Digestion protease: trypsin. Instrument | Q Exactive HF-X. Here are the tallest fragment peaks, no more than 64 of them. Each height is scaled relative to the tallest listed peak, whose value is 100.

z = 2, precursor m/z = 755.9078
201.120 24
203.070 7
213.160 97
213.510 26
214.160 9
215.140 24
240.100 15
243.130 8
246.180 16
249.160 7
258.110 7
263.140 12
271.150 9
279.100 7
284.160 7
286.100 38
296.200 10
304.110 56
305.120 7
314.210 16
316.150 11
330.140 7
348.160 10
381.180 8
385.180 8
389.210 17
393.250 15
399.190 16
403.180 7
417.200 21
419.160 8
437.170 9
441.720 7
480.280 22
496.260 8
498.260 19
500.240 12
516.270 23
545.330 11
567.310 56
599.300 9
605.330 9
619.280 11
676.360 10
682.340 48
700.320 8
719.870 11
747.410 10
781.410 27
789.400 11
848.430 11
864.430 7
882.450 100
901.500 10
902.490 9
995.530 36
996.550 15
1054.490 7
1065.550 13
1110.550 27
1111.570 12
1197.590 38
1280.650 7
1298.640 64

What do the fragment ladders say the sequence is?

With a charge of 2+, the precursor at m/z 755.9078 amounts to 1509.801 Da as a neutral molecule.

The y series is read from the C-terminus and starts from water plus a proton (19.018):
y2 246.180: +227.162 = a gap that may be K + V (this step gives no order)
y3 393.250: +147.070 = F
y4 480.280: +87.030 = S
y5 567.310: +87.030 = S
y6 682.340: +115.030 = D
y7 781.410: +99.070 = V
y8 882.450: +101.040 = T
y9 995.530: +113.080 = L/I
y10 1110.550: +115.020 = D
y11 1197.590: +87.040 = S
y12 1298.640: +101.050 = T
Going from the last y ion to the whole peptide (MH+): 212.17 = a gap that may be L/I + V (this step gives no order)

We read the b series from the N-terminus, starting from a proton (1.007):
b2 213.160: +212.153 = a gap that may be L/I + V (this step gives no order)
b3 314.210: +101.050 = T
b5 516.270: +202.060 = a gap that may be A + M, or C + V, or D + S (this step gives no order)

Partial sequence: (212.153 Da)TSDLTVDSSF(227.162 Da). Leu and Ile weigh the same, so both are written L.

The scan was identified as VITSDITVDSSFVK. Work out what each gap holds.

212.153 Da is VI, whose residues add up to 212.152.
227.162 Da is VK, whose residues add up to 227.163.
Its calculated mass is 1509.793 Da, and the precursor gives 1509.801.

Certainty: almost certain, 99%
Identified fragments:
m/z 213.160: b2
m/z 215.140: int IT
m/z 246.180: y2
m/z 286.100: int TSD-H2O
m/z 296.200: b3-H2O
m/z 304.110: int TSD
m/z 314.210: b3
m/z 316.150: int SDI
m/z 393.250: y3
m/z 403.180: int TVDS
m/z 480.280: y4
m/z 498.260: b5-H2O
m/z 516.270: b5
m/z 567.310: y5
m/z 599.300: y11++
m/z 682.340: y6
m/z 781.410: y7
m/z 864.430: y8-H2O
m/z 882.450: y8
m/z 995.530: y9
m/z 1110.550: y10
m/z 1197.590: y11
m/z 1280.650: y12-H2O
m/z 1298.640: y12